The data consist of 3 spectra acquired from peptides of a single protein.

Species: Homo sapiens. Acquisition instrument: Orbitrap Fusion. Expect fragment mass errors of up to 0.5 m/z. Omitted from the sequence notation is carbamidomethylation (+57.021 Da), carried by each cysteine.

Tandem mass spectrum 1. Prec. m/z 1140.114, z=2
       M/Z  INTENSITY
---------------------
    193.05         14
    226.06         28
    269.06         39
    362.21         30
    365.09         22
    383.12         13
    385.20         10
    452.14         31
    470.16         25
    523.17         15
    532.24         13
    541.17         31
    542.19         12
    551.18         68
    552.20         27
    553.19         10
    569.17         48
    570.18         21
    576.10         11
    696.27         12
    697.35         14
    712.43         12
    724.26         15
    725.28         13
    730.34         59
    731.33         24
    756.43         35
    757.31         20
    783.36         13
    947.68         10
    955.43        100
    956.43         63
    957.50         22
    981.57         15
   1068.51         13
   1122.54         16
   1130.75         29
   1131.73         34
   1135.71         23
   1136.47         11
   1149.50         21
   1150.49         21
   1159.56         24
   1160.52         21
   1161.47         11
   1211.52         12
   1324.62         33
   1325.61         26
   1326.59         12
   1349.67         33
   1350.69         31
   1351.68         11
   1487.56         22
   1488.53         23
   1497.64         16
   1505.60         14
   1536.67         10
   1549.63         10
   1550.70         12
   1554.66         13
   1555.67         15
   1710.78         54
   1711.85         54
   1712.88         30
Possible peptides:
#1 HMNSVPQK(+8.01)PALIPQPTFTEK(+8.01) - high
Identified fragments: y_8 at 955.43, b_5-H2O at 551.18, y_8 13C at 956.43, y_6 at 730.34, y_15 at 1710.78, y_15 13C at 1711.85, b_5 at 569.17, b_2 at 269.06, y_12 at 1349.67, b_12 at 1324.62, y_12 13C at 1350.69, b_4-H2O at 452.14, a_5 at 541.17, b_12 13C at 1325.61, b_4 at 470.16, y_6 13C at 731.33, b_3-H2O at 365.09, b_5 13C at 570.18, y_4 at 532.24, y_9 at 1068.51, b_3 at 383.12, b_11 at 1211.52, b_14 13C at 1550.70, y_3 at 385.20, b_14 at 1549.63

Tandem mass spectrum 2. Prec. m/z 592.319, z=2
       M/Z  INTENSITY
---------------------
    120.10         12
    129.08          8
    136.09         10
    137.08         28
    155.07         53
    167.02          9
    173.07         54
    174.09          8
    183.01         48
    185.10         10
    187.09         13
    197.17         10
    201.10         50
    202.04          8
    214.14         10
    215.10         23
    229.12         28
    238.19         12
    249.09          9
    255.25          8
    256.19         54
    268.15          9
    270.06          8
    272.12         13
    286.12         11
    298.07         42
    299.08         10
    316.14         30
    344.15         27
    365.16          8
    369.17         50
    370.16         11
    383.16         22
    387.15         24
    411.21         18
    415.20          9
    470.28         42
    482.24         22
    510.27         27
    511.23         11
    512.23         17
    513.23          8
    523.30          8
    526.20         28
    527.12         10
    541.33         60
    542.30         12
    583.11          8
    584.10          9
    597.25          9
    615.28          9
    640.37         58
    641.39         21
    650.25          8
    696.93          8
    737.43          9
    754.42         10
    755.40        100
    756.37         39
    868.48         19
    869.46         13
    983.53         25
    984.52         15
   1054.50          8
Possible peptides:
#1 EADLDVATITK(+8.01) - high
Identified fragments: y_7 at 755.40, y_5 at 541.33, y_6 at 640.37, y_2 at 256.19, a_2 at 173.07, y_1 at 155.07, b_2 at 201.10, y_3 at 369.17, b_2-H2O at 183.01, y_4 at 470.28, b_3-H2O at 298.07, y_7 13C at 756.37, b_3 at 316.14, y_1-H2O at 137.08, b_5-H2O at 526.20, y_9 at 983.53, y_6 13C at 641.39, y_8 at 868.48, b_4-H2O at 411.21, y_9 13C at 984.52, y_8 13C at 869.46, y_5 13C at 542.30, y_2-H2O at 238.19, y_3 13C at 370.16, b_5-H2O 13C at 527.12, a_6 at 615.28, y_7-H2O at 737.43, y_5-H2O at 523.30, y_10 at 1054.50

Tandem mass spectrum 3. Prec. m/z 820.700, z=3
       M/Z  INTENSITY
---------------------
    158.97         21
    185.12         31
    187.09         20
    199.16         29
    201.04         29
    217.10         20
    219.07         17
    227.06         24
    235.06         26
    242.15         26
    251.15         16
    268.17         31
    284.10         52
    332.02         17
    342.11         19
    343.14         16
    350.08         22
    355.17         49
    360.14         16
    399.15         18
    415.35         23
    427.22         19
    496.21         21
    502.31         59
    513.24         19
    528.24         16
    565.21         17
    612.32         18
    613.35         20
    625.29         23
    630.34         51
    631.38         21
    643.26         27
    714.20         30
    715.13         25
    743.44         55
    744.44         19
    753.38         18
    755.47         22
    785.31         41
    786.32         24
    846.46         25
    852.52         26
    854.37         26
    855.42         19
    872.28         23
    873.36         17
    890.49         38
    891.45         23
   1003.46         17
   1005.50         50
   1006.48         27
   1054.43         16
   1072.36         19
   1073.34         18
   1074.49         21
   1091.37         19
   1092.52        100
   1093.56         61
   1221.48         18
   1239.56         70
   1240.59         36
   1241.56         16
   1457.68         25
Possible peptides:
#1 EDDPGEAASMSMFSDFLQSFLK(+8.01) - high
Identified fragments: y_9 at 1092.52, y_10 at 1239.56, y_9 13C at 1093.56, y_4 at 502.31, y_6 at 743.44, y_5 at 630.34, y_8 at 1005.50, b_8 at 785.31, y_7 at 890.49, y_10 13C at 1240.59, y_2 at 268.17, b_7 at 714.20, b_6 at 643.26, y_8 13C at 1006.48, b_9-H2O at 854.37, y_12 at 1457.68, b_2-H2O at 227.06, b_8 13C at 786.32, y_3 at 415.35, y_7 13C at 891.45, b_9 at 872.28, y_9-H2O at 1074.49, b_5-H2O at 496.21, y_5 13C at 631.38, y_5-NH3 at 613.35, a_2 at 217.10, y_6 13C at 744.44, b_3-H2O at 342.11, b_11-H2O at 1072.36, y_5-H2O at 612.32, b_12 at 1221.48, b_10 at 1003.46, a_3 at 332.02, b_3 at 360.14, y_2-NH3 at 251.15

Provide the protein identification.
Nuclear pore complex protein Nup107 (NUP107, P57740).

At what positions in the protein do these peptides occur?
EDDPGEAASMSMFSDFLQSFLK (143-164), EADLDVATITK (627-637), HMNSVPQKPALIPQPTFTEK (766-785).

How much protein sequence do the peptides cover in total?
Covered: 53 of 925 residues = 6%.